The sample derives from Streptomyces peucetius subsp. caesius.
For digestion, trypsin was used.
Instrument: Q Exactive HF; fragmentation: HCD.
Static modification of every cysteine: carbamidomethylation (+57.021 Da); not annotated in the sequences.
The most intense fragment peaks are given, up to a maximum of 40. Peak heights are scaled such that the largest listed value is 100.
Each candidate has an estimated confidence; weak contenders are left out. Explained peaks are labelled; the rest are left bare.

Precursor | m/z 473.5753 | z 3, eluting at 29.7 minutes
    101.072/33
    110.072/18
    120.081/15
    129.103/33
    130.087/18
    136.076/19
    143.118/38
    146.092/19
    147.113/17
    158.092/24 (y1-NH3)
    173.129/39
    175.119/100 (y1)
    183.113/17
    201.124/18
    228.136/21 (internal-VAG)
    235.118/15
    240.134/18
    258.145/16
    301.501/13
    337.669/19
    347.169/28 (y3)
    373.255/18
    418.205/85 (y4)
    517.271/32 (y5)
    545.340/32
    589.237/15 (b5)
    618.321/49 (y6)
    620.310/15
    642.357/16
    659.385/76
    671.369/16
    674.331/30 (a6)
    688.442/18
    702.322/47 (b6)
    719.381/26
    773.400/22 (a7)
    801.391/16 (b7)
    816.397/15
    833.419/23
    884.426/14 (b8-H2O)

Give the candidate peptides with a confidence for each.
MERDGLVTVAGDR
Confidence: firm
Other candidates: none

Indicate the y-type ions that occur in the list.
y1, y3, y4, y5 and y6.

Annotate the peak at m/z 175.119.
The signal at m/z 175.119 is annotated y1: the last residue (R), charge 1+.